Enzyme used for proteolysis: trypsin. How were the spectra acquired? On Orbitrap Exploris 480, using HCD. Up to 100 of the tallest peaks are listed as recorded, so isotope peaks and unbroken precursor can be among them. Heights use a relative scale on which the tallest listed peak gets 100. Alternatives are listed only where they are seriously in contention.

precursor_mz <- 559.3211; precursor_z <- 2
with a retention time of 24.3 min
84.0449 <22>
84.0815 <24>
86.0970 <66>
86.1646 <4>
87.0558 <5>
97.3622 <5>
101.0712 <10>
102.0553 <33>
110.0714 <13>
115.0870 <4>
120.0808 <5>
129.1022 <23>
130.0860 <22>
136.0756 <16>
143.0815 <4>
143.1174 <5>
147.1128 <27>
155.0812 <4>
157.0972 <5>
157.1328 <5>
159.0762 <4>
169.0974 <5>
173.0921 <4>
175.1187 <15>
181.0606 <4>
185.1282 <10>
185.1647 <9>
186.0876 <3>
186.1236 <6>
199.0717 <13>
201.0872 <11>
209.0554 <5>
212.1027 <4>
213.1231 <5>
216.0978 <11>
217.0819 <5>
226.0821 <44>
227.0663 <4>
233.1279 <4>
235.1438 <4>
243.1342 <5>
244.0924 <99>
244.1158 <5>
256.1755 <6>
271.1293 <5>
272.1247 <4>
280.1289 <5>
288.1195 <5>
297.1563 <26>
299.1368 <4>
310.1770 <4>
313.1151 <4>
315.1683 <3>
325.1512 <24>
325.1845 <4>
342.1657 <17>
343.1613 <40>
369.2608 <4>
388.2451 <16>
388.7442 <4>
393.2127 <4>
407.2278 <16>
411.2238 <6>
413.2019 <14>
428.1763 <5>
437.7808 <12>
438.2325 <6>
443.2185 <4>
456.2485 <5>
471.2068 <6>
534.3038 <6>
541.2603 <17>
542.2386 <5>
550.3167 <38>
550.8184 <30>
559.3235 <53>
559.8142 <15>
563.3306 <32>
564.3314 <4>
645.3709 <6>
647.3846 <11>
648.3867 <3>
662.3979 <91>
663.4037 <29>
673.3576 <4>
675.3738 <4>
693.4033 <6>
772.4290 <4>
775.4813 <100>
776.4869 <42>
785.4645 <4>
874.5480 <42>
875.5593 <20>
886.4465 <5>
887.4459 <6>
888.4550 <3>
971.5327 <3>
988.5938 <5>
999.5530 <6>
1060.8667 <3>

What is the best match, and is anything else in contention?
{"ENVIVRPYK": "very strong"}

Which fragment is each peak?
y1	147.11
y2	310.18
y3	407.23
y4	563.33
y5	662.40
y6	775.48
y6++	388.25
y7	874.55
y7++	437.78
y8	988.59
b2	244.09
b3	343.16
b4	456.25
b8	971.53
y1-H2O	129.10
y1-NH3	130.09
y5-NH3	645.37
b2-H2O	226.08
b2-NH3	227.07
b3-H2O	325.15
b4-H2O	438.23
b6-H2O	693.40
a1	102.06
a2	216.10
a3	315.17
parent-H2O++	550.32
parent++	559.32
int. VR	256.18
int. IVR	369.26
immonium E-H2O	84.04
immonium K-NH3	84.08
immonium L/I	86.10
immonium N	87.06
immonium Y	136.08
y6++ iso1	388.74
parent-H2O++ iso1	550.82
y4 iso1	564.33
y5 iso1	663.40
y6 iso1	776.49
y7 iso1	875.56

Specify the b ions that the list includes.
b2, b3, b4 and b8.